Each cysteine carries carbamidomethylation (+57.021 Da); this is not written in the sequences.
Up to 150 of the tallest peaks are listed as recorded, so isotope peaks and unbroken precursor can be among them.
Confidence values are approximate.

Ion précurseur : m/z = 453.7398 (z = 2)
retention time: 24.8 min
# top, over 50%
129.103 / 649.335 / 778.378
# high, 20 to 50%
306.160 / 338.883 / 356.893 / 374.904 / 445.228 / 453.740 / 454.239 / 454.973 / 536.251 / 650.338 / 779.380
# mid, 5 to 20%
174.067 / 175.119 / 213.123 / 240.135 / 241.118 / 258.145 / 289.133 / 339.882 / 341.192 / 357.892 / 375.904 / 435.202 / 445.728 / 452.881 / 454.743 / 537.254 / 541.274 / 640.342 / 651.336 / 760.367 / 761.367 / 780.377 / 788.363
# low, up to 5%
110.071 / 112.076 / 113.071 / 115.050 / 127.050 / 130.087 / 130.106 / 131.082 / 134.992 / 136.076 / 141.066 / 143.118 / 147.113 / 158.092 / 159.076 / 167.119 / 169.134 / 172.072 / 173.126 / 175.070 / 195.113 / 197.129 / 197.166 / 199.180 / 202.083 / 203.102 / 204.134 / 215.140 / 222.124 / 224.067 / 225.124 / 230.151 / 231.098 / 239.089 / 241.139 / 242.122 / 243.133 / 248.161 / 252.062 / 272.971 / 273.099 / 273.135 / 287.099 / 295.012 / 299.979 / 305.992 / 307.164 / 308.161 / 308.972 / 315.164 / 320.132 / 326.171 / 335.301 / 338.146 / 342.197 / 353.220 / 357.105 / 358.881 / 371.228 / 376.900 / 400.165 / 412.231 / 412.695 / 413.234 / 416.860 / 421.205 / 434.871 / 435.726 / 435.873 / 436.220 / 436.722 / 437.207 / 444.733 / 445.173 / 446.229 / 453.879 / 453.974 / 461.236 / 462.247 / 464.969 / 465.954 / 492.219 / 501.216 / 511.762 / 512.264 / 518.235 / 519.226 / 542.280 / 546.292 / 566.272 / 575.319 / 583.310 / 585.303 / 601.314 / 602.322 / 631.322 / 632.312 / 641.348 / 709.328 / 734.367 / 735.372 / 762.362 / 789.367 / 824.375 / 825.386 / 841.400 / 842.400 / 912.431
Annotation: y1 +R = 175.119, y2 +M = 306.160, y3 +E = 435.202, y4 +T = 536.251, y5 +L = 649.335, y6 +E = 778.378, b2 +KE = 258.145, b3 +L = 371.228, b5 +TE = 601.314, y1-NH3 = 158.092, y2-NH3 = 289.133, y4-H2O = 518.235, y4-NH3 = 519.226, y5-H2O = 631.322, y5-NH3 = 632.312, y6-H2O = 760.367, b2-H2O = 240.135, b2-NH3 = 241.118, b3-H2O = 353.220, b5-H2O = 583.310, a2 = 230.151, parent-H2O 2+ = 444.733, parent-NH3 2+ = 445.228, parent 2+ = 453.740, int(LT-H2O) = 197.129, int(TE-CO) = 203.102, int(LT) = 215.140, int(EL-H2O) = 225.124, int(TE) = 231.098, int(EL) = 243.133, b2-H2O 13C = 241.139, b2-NH3 13C = 242.122, y2 13C = 307.164, parent-NH3 2+ 13C = 445.728, parent-NH3 2+ 13C2 = 446.229, parent 2+ 13C = 454.239, parent 2+ 13C2 = 454.743, y4 13C = 537.254, y5 13C = 650.338, y5 13C2 = 651.336, y6-H2O 13C = 761.367, y6 13C = 779.380, y6 13C2 = 780.377
Call: KELTEMR
How sure: confident
Modifications: none; Chemical formula: C37H67N11O13S; Share of listed intensity explained: 60%; Backbone bonds with an ion: 6 of 6; Source protein: Protein FAM167A (FAM167A, Q96KS9); Protein positions: 125-131; Organism: Homo sapiens; Neutral mass: 905.465 Da; Residues the ladder does not order: none

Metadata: The sample analysed here came from Homo sapiens. Proteolysis was carried out with trypsin. MS/MS fragmentation: HCD.